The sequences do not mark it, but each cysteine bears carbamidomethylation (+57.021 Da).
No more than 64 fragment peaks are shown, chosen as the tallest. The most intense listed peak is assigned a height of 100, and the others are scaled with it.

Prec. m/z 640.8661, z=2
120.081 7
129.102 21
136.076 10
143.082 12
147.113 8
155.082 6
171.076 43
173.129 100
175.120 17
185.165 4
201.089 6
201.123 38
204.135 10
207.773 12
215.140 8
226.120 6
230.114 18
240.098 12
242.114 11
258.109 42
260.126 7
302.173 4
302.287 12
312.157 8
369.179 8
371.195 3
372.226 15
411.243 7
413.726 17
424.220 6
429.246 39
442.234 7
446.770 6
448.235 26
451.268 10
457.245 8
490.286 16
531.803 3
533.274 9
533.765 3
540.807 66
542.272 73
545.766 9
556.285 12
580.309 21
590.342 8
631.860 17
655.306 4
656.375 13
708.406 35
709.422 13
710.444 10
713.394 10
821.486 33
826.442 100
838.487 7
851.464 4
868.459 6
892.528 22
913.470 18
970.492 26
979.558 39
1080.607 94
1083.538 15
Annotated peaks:
y1 +R: 175.120
y3 +LY: 451.268
y4 +E: 580.309
y5 +K: 708.406
y6 +L: 821.486
y6 2+: 411.243
y7 +A: 892.528
y7 2+: 446.770
y8 +S: 979.558
y8 2+: 490.286
y9 +T: 1080.607
y9 2+: 540.807
y10 2+ +V: 590.342
b2 +TV: 201.123
b3 +T: 302.173
y9-H2O 2+: 531.803
b4-H2O: 371.195
b5-H2O: 442.234
a2: 173.129
p-H2O 2+: 631.860
int TSA-H2O: 242.114
int TSA: 260.126
immonium Y: 136.076
Putative peptide: TVTSALKELYR
Estimated confidence: almost certain
PTMs: none
Formula: C57H97N15O18
Calculated mass: 1279.7136 Da
Precursor mass error: +3.2 ppm
Matched intensity: 46%
Bond coverage: 9 of 10
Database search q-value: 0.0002
Organism: Homo sapiens
Precursor neutral mass: 1279.718 Da

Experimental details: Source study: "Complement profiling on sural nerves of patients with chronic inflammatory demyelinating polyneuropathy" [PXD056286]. Source organism: Homo sapiens. The sample: material: sural nerve. The digesting enzyme was trypsin. Acquired on Q Exactive HF with HCD.